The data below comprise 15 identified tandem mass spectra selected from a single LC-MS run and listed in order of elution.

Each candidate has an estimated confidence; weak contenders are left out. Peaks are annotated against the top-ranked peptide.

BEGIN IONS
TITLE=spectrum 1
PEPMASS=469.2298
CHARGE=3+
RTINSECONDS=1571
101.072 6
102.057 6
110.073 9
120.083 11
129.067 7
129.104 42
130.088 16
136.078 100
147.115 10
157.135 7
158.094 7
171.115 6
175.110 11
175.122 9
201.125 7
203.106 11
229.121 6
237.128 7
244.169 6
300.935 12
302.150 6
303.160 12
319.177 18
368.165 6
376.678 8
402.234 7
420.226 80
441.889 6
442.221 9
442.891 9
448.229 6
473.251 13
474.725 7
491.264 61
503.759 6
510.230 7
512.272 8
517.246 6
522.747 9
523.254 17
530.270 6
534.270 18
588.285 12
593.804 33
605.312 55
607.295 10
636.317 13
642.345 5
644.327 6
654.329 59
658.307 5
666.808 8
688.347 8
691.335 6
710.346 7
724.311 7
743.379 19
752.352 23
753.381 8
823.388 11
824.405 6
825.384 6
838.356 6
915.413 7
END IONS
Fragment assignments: {"y1": 175.122, "y3": 319.177, "y5": 491.264, "y6": 654.329, "b4": 420.226, "b5": 534.270, "b6": 605.312, "b6++": 303.160, "b7": 752.352, "b7++": 376.678, "b8": 915.413, "y1-NH3": 158.094, "y3-NH3": 302.150, "y5-H2O": 473.251, "y5-H2O++": 237.128, "y6-H2O": 636.317, "b5-NH3": 517.246, "b6-NH3": 588.285, "b7-CH4SO": 688.347, "b7-NH3++": 368.165, "imm(F)": 120.083, "imm(Y)": 136.078}
Proposed sequence: KFSGNAM[Oxidation]YATSGR
Chance of being right: 99%
Calculated mass: 1404.6456 Da
Neutral mass: 1404.668 Da

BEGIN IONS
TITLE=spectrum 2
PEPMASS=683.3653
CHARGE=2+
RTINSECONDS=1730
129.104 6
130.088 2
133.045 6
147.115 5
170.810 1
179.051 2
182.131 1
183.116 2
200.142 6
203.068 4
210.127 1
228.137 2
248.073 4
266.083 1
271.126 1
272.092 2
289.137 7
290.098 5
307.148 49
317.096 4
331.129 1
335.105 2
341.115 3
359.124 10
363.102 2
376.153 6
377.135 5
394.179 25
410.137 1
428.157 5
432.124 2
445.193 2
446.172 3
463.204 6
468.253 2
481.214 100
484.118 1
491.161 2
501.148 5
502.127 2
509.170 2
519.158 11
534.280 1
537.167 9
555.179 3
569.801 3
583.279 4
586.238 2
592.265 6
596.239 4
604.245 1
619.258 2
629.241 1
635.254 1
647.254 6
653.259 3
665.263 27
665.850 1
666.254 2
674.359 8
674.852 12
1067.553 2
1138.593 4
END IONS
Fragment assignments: {"y1": 147.115, "y4": 468.253, "y5": 583.279, "y10": 1067.553, "y10++": 534.280, "y11": 1138.593, "y11++": 569.801, "b2": 228.137, "y1-H2O": 129.104, "y1-NH3": 130.088, "b2-H2O": 210.127, "a2": 200.142, "precursor-H2O++": 674.359, "precursor-NH3++": 674.852}
Proposed sequence: QVAGGELKDGTYK
Chance of being right: 90%
Calculated mass: 1364.6936 Da
Neutral mass: 1364.716 Da

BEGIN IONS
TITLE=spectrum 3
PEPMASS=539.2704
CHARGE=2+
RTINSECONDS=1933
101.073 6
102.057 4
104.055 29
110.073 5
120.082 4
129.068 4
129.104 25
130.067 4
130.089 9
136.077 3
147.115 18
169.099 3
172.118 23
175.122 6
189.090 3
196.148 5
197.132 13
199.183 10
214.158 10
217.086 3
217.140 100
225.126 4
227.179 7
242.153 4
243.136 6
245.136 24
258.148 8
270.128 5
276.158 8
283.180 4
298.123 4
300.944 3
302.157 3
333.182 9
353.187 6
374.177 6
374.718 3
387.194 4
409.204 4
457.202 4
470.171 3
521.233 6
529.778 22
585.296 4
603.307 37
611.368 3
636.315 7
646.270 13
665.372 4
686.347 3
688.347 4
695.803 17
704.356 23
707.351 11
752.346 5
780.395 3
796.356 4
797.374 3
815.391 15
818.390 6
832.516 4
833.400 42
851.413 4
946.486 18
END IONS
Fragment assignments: {"y1": 147.115, "y2": 276.158, "y5": 603.307, "y5++": 302.157, "y6": 704.356, "y7": 833.400, "y8": 946.486, "b2": 245.136, "b3": 374.177, "y1-H2O": 129.104, "y1-NH3": 130.089, "y2-H2O": 258.148, "y3-H2O": 387.194, "y5-H2O": 585.296, "y6-H2O": 686.347, "y7-H2O": 815.391, "a2": 217.140, "int(LE-H2O)": 225.126, "int(LE)": 243.136, "int(PTEE)": 457.202, "imm(E)": 102.057, "imm(M)": 104.055}
Proposed sequence: MLETPTEEK
Chance of being right: 99%
Calculated mass: 1076.5060 Da
Neutral mass: 1076.526 Da

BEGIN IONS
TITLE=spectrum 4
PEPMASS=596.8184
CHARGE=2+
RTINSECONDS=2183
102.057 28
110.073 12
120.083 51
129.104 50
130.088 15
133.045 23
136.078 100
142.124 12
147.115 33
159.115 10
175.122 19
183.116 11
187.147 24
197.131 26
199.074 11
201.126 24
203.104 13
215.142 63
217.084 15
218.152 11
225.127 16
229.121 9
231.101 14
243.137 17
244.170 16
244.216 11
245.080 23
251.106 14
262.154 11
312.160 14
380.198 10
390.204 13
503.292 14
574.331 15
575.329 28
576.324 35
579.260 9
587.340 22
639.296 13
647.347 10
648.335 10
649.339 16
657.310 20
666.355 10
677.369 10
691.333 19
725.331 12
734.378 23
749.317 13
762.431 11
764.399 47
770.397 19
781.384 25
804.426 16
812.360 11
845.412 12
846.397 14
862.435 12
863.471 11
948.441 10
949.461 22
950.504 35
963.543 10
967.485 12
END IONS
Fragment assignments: {"y1": 175.122, "y6": 677.369, "y7": 764.399, "y8": 863.471, "y9": 950.504, "b2": 243.137, "b2-H2O": 225.127, "b3-H2O": 312.160, "a1": 102.057, "a2": 215.142}
Proposed sequence: ELSVSNSSITR
Chance of being right: 99%
Calculated mass: 1191.6095 Da
Neutral mass: 1191.622 Da

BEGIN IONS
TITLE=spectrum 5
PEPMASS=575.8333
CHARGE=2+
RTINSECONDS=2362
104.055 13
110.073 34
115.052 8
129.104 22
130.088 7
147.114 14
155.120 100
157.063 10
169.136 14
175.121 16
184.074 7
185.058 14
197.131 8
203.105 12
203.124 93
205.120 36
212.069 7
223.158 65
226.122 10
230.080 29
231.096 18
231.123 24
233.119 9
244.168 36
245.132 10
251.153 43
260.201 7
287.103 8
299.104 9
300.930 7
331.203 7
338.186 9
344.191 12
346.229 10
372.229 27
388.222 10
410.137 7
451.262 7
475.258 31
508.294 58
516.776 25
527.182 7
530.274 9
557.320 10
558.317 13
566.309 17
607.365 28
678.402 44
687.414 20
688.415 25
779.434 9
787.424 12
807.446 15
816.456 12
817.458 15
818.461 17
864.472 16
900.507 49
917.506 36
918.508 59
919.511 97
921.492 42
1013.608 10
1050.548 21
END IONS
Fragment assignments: {"y1": 147.114, "y3": 372.229, "y7": 787.424, "y8": 900.507, "b2": 251.153, "b7": 779.434, "y1-H2O": 129.104, "y1-NH3": 130.088, "b3-H2O": 346.229, "a2": 223.158, "imm(M)": 104.055, "imm(H)": 110.073}
Proposed sequence: HIIGLMNPQK
Chance of being right: 90%
Calculated mass: 1149.6328 Da
Neutral mass: 1149.652 Da
Probably mixed in: DNGGEAVGLYR (2+, m/z 575.79): y1 175.121, b2 230.080, b3 287.103, y2 338.186, y4 508.294, y5 607.365, y6 678.402, y7 807.446, y8 864.472, y9 921.492

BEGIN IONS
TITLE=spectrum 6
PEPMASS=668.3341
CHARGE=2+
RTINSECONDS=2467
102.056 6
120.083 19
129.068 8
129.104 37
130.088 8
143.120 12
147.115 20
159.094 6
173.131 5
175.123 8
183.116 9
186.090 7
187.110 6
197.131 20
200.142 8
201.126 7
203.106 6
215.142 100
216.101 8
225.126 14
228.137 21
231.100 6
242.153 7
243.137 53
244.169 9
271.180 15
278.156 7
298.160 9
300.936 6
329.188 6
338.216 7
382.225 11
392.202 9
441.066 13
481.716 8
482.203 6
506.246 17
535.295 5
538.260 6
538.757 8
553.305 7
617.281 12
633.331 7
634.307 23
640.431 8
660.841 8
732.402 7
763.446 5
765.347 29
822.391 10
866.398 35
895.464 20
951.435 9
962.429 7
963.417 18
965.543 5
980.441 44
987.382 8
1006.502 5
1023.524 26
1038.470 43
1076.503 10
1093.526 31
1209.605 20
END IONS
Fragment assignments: {"y1": 147.115, "y2": 278.156, "y3": 392.202, "y4": 506.246, "y5": 634.307, "y6": 765.347, "y7": 866.398, "y8": 980.441, "y9": 1093.526, "b2": 243.137, "y1-H2O": 129.104, "y1-NH3": 130.088, "y5-NH3": 617.281, "y8-H2O": 962.429, "y8-NH3": 963.417, "y8-H2O++": 481.716, "y9-NH3": 1076.503, "y9-H2O++": 538.260, "y9-NH3++": 538.757, "b2-H2O": 225.126, "b5-H2O": 553.305, "a1": 102.056, "a2": 215.142, "int(LN-CO)": 200.142, "int(NT)": 216.101, "int(LN)": 228.137, "int(LNT)": 329.188}
Proposed sequence: EILNTMQNNMK
Chance of being right: 99%
Calculated mass: 1334.6323 Da
Neutral mass: 1334.654 Da

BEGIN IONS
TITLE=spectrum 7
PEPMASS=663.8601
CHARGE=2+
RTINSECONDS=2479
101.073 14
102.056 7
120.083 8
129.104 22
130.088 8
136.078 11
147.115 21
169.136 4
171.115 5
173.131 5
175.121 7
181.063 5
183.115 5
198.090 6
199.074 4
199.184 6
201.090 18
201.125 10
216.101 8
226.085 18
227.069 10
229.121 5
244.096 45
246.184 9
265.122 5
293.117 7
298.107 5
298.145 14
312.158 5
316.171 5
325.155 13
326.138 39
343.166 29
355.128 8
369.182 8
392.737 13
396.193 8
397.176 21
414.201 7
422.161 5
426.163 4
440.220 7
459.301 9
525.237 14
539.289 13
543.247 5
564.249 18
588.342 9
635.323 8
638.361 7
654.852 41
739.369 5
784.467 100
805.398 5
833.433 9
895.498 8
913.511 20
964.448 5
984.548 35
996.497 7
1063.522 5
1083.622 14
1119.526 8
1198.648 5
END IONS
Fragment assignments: {"y1": 147.115, "y2": 246.184, "y4": 459.301, "y5": 588.342, "y7": 784.467, "y7++": 392.737, "y8": 913.511, "y9": 984.548, "y10": 1083.622, "y11": 1198.648, "b2": 244.096, "b3": 343.166, "b4": 414.201, "b5": 543.247, "b7": 739.369, "y1-H2O": 129.104, "y1-NH3": 130.088, "y8-H2O": 895.498, "b2-H2O": 226.085, "b2-NH3": 227.069, "b3-H2O": 325.155, "b3-NH3": 326.138, "b4-H2O": 396.193, "b4-NH3": 397.176, "b5-H2O": 525.237, "b9-H2O": 964.448, "b10-H2O": 1063.522, "a1": 101.073, "a2": 216.101, "precursor-H2O++": 654.852, "int(VA)": 171.115, "int(AE)": 201.090, "int(VE-CO)": 201.125, "int(VE)": 229.121, "int(AEP)": 298.145, "int(PVEN)": 440.220, "int(PVENV)": 539.289, "int(PVENVV)": 638.361, "imm(E)": 102.056}
Proposed sequence: QDVAEPVENVVK
Chance of being right: 99%
Calculated mass: 1325.6827 Da
Neutral mass: 1325.706 Da

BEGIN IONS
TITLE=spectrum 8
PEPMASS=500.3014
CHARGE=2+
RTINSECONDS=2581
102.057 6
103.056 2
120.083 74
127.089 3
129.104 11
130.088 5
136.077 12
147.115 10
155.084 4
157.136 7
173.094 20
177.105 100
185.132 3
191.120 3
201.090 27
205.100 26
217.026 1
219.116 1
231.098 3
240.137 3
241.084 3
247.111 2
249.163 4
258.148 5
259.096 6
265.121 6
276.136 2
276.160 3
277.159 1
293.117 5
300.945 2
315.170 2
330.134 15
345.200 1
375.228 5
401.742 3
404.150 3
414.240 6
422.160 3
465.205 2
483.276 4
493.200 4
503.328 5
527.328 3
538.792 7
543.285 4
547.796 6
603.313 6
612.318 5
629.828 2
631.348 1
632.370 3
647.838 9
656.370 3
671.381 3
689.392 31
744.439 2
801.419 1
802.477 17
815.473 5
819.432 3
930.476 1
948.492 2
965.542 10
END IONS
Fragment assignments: {"y1": 147.115, "y2": 276.160, "y5": 631.348, "y6": 744.439, "y7": 815.473, "b2": 185.132, "y1-H2O": 129.104, "y1-NH3": 130.088, "y2-H2O": 258.148, "a2": 157.136, "imm(E)": 102.057}
Proposed sequence: AIALQNLEK
Chance of being right: 90%
Calculated mass: 998.5760 Da
Neutral mass: 998.588 Da
Probably mixed in: GFAEEYLGEKVEK (3+, m/z 500.26): b2 205.100, b3 276.136, y3 375.228, y4 503.328, y5 632.370, y6 689.392, y7 802.477, y8 965.542

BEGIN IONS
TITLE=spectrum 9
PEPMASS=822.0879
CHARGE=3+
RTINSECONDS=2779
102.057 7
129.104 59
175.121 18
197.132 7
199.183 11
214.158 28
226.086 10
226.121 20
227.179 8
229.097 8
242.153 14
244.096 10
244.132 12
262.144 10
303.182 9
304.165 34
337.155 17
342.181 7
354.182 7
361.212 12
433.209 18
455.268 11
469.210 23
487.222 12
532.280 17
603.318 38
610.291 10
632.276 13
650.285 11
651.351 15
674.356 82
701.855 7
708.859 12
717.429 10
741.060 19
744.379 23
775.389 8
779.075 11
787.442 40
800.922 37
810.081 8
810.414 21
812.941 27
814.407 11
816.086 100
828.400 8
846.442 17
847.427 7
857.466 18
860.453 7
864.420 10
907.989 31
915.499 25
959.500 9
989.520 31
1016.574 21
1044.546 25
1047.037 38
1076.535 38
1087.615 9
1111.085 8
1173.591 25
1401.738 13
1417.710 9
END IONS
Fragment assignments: {"y1": 175.121, "y2": 304.165, "y3": 433.209, "y4": 532.280, "y5": 603.318, "y6": 674.356, "y7": 787.442, "y8": 915.499, "y9": 1044.546, "y10": 1173.591, "y11++": 651.351, "y12++": 708.859, "y13++": 744.379, "y14++": 800.922, "y15++": 857.466, "y16++": 907.989, "y17++": 989.520, "y18++": 1047.037, "y19++": 1111.085, "y19+++": 741.060, "y20+++": 779.075, "b2": 244.096, "b4": 487.222, "b5": 650.285, "b7": 864.420, "b13++": 775.389, "b2-H2O": 226.086, "b3-H2O": 354.182, "b4-H2O": 469.210, "b5-H2O": 632.276, "b8-H2O": 959.500, "b12-H2O++": 701.855, "a1": 102.057, "precursor-H2O+++": 816.086, "int(IL-CO)": 199.183, "int(QI-CO)": 214.158, "int(IL)": 227.179, "int(QI)": 242.153, "int(KD)": 244.132}
Proposed sequence: ENKDYTILADKEEQIAAVEER
Chance of being right: 99%
Calculated mass: 2463.2129 Da
Neutral mass: 2463.242 Da

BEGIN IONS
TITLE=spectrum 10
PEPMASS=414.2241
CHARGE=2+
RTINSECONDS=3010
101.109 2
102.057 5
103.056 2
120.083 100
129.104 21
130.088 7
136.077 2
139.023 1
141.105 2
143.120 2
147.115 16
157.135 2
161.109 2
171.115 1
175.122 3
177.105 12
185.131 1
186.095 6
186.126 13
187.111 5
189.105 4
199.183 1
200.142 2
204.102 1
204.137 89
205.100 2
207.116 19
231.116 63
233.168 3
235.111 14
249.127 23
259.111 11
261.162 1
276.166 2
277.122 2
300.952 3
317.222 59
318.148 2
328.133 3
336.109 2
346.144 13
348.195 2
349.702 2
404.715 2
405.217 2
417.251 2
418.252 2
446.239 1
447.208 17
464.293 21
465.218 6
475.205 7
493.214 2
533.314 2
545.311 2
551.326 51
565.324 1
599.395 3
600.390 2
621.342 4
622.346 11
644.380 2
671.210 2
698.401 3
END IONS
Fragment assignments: {"y1": 147.115, "y2": 204.137, "y3": 317.222, "y4": 464.293, "y5": 551.326, "y5++": 276.166, "y6": 698.401, "y6++": 349.702, "b2": 277.122, "y1-H2O": 129.104, "y1-NH3": 130.088, "y2-H2O": 186.126, "y2-NH3": 187.111, "y5-H2O": 533.314, "b2-H2O": 259.111, "b3-H2O": 346.144, "b4-H2O": 493.214, "a1": 102.057, "a2": 249.127, "precursor-H2O++": 405.217, "int(LG-CO)": 143.120, "int(LG)": 171.115, "int(FS-CO)": 207.116, "int(FL-CO)": 233.168, "int(FS)": 235.111, "int(FL)": 261.162, "int(SFL)": 348.195, "imm(K)": 101.109, "imm(F)": 120.083}
Proposed sequence: EFSFLGK
Chance of being right: 99%
Calculated mass: 826.4225 Da
Neutral mass: 826.434 Da

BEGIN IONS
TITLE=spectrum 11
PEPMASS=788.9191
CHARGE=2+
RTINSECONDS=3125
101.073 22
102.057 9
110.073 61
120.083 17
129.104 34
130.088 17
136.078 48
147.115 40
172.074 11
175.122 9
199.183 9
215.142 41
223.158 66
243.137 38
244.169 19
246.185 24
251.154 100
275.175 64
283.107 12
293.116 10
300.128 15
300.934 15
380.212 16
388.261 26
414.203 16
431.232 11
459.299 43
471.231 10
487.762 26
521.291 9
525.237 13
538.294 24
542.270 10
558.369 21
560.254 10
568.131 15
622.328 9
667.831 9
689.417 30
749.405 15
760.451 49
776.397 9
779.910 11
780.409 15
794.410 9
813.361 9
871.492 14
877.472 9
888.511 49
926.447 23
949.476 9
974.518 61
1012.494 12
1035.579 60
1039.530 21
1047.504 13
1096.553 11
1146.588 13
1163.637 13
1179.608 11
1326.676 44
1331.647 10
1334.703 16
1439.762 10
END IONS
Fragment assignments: {"y1": 147.115, "y2": 246.185, "y4": 538.294, "y10": 1179.608, "y11": 1326.676, "y12": 1439.762, "b2": 251.154, "b7": 813.361, "b8": 926.447, "b9": 1039.530, "b11": 1331.647, "y1-H2O": 129.104, "y1-NH3": 130.088, "b3-H2O": 380.212, "a2": 223.158, "precursor-H2O++": 779.910, "precursor-NH3++": 780.409, "imm(E)": 102.057, "imm(H)": 110.073, "imm(F)": 120.083, "imm(Y)": 136.078}
Proposed sequence: HLFDNDALIYEVK
Chance of being right: 98%
Calculated mass: 1575.7933 Da
Neutral mass: 1575.824 Da
Probably mixed in: LEGNQFQAMVAIGAK (2+, m/z 788.91): b2 243.137, y3 275.175, y4 388.261, b4 414.203, y5 459.299, y6 558.369, y8 760.451, y9 888.511, y10 1035.579, y11 1163.637, y13 1334.703

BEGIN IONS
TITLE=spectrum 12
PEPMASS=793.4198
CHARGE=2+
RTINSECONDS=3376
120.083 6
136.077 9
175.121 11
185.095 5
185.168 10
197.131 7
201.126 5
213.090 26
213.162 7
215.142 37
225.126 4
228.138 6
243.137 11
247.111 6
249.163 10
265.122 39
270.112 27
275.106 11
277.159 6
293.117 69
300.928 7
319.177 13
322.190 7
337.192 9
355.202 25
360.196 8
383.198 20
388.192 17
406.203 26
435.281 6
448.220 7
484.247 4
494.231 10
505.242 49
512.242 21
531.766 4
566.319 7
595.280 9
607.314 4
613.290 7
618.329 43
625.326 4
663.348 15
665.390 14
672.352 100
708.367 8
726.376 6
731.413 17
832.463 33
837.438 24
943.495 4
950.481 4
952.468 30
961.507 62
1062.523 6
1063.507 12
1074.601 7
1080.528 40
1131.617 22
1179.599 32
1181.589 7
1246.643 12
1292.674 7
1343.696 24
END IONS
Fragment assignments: {"y1": 175.121, "y3": 319.177, "y4": 448.220, "y5": 505.242, "y6": 618.329, "y7": 731.413, "y8": 832.463, "y9": 961.507, "y10": 1074.601, "y11": 1131.617, "y12": 1246.643, "y13": 1343.696, "y13++": 672.352, "b2": 243.137, "b5": 512.242, "b6": 625.326, "y9-H2O": 943.495, "y13-H2O++": 663.348, "b2-H2O": 225.126, "b5-H2O": 494.231, "b6-H2O": 607.314, "a2": 215.142, "a5": 484.247, "int(PD-CO)": 185.095, "int(PD)": 213.090, "int(PDG)": 270.112, "int(LPDG)": 383.198, "int(PDGIET)": 613.290}
Proposed sequence: ELPDGIETIIGESGR
Chance of being right: 99%
Calculated mass: 1584.7995 Da
Neutral mass: 1584.825 Da
Probably mixed in: EYIVQDGDVMLFR (2+, m/z 792.90): b2 293.117, y2 322.190, b3 406.203, y4 566.319, y5 665.390, y7 837.438, y8 952.468, y9 1080.528, y10 1179.599

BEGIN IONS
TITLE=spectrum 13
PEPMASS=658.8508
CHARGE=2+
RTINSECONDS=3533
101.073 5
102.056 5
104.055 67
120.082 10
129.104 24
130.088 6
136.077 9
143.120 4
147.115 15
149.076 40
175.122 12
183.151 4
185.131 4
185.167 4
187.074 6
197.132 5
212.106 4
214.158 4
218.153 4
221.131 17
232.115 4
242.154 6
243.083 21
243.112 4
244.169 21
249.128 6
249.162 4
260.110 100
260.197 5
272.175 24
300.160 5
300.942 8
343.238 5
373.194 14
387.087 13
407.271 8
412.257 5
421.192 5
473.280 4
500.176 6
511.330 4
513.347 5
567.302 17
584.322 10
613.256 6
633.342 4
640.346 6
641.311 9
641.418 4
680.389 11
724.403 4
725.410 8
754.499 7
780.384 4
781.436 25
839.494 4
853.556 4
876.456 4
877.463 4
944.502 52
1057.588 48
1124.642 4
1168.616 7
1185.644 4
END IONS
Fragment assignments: {"y1": 147.115, "y2": 260.197, "y3": 407.271, "y4": 567.302, "y5": 680.389, "y6": 781.436, "y7": 944.502, "y8": 1057.588, "y9": 1185.644, "b2": 260.110, "b3": 373.194, "y1-H2O": 129.104, "y1-NH3": 130.088, "y9-NH3": 1168.616, "y9-H2O++": 584.322, "b2-NH3": 243.083, "a2": 232.115, "int(QI-CO)": 214.158, "int(QI)": 242.154, "int(LC[Carbamidomethyl]F)": 421.192, "imm(Q)": 101.073, "imm(M)": 104.055, "imm(F)": 120.082, "imm(Y)": 136.077}
Proposed sequence: MQIYTLC[Carbamidomethyl]FLK
Chance of being right: 99%
Calculated mass: 1315.6669 Da
Neutral mass: 1315.687 Da
Probably mixed in: IKLGLDLANGEVLQAVVPK (3+, m/z 659.74): y2 244.169, y3 343.238, y5 513.347, y8 853.556, b11 1124.642

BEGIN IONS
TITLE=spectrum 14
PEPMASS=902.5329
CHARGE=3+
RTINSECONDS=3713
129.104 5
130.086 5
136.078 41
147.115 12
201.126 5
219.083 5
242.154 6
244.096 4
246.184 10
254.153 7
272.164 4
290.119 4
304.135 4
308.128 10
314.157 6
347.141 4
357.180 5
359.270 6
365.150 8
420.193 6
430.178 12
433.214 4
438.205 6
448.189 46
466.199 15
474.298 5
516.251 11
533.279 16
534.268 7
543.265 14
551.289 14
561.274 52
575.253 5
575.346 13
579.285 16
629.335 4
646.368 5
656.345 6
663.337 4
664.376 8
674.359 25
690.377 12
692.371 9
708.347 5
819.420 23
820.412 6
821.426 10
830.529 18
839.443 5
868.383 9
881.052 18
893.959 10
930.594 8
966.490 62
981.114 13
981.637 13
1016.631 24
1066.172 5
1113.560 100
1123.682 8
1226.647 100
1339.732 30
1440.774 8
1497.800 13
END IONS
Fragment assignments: {"y1": 147.115, "y15++": 830.529, "y16++": 881.052, "y17++": 930.594, "y18++": 981.114, "y19++": 1016.631, "y20++": 1066.172, "y21++": 1123.682, "b2": 219.083, "b5": 575.253, "y1-H2O": 129.104, "y1-NH3": 130.086, "b3-H2O": 314.157}
Proposed sequence: MSIQDVATVTPQQLINIRPVVAAIK
Chance of being right: 90%
Calculated mass: 2704.5310 Da
Neutral mass: 2704.577 Da
Probably mixed in: SGYGTILFFEDTDIVK (2+, m/z 902.96): y2 246.184, b3 308.128, y3 359.270, b4 365.150, b5 466.199, y4 474.298, y5 575.346, b6 579.285, y6 690.377, b7 692.371, y7 819.420, b8 839.443, y8 966.490, y9 1113.560, y10 1226.647, y11 1339.732, y12 1440.774, y13 1497.800

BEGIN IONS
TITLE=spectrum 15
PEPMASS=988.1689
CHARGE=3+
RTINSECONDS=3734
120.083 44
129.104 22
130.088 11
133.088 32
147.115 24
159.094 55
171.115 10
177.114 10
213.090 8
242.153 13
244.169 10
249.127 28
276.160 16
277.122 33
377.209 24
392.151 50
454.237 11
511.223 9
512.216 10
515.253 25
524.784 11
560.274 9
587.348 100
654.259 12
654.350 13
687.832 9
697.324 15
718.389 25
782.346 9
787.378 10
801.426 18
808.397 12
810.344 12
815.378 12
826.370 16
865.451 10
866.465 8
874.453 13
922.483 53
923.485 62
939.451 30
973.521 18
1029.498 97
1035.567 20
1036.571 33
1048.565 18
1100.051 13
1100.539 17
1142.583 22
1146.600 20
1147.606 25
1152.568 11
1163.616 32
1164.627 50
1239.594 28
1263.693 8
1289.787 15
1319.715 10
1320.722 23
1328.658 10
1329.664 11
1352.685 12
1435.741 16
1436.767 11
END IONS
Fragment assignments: {"y1": 147.115, "y4": 454.237, "y6": 697.324, "y7": 826.370, "y8": 939.451, "y10": 1152.568, "y11": 1239.594, "y12": 1352.685, "y1-H2O": 129.104, "y1-NH3": 130.088}
Proposed sequence: MKDQYGTTVLQTMLLSNVLEDQYGSK
Chance of being right: 90%
Calculated mass: 2961.4464 Da
Neutral mass: 2961.485 Da

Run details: Recorded for this sample: material: bacterial cells; medium: meat simulation medium; time: exponential growth phase. Digest: trypsin. Acquisition: HCD on Q Exactive HF-X.